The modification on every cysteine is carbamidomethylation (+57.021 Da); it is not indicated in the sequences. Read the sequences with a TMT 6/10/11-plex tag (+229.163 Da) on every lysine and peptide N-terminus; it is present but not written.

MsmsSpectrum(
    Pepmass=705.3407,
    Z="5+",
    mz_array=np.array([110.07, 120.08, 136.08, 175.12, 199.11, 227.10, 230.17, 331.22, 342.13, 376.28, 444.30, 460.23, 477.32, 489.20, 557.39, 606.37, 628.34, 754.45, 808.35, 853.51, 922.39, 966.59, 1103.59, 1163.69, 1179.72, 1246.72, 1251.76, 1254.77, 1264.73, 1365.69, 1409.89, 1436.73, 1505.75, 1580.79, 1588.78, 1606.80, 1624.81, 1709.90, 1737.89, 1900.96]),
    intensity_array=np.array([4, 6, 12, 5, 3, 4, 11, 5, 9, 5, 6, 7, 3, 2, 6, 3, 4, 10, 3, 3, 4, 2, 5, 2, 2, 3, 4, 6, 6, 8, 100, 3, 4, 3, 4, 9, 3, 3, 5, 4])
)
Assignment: RRPDHPDFDASTLYVPEDFLNSCTPGMR
Estimated confidence: good, 90%
Chemical formula: C150[13C]4H233N42[15N]O48S2
Monoisotopic mass: 3521.6659 Da
Precursor mass error: +0.3 ppm
Matched intensity: 40%
Backbone bonds with an ion: 11 of 27
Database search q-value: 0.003
Organism: Homo sapiens
Residues whose order the peaks leave open: R1-D4, H5-D7, F8-D9, S11-T12, V15-L20, S22-T24, P25-M27
Peaks accounted for:
mz,ion
110.07,immonium H
120.08,immonium F
136.08,immonium Y
175.12,y1+
230.17,whole tag
342.13,internal-PED
460.23,y4+
489.20,internal-PEDF
754.45,b4+
808.35,y7+
922.39,y8+
1103.59,b7+
1365.69,b9+
1436.73,b10+
1505.75,b11-H2O+
1606.80,b12-H2O+
1624.81,b12+
1709.90,a13+
1737.89,b13+
1900.96,b14+

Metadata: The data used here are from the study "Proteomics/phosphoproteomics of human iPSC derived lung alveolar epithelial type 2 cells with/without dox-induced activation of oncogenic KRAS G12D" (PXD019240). Sampled organism(s): Homo sapiens. Experimental condition: strain: iPSC line with NKX2-1 GFP and SFTPC tdTomato reporters; material: iPSC-derived alveolar epithelial type 2 cells; genotype: doxycycline-inducible KRAS G12D in AAVS1; extract: whole proteome; tmt mix: doxycycline vs vehicle. The enzyme used for digestion was trypsin. Data were collected on Q Exactive HF-X. Fragment peaks have been charge-reduced to 1+ wherever their charge could be determined.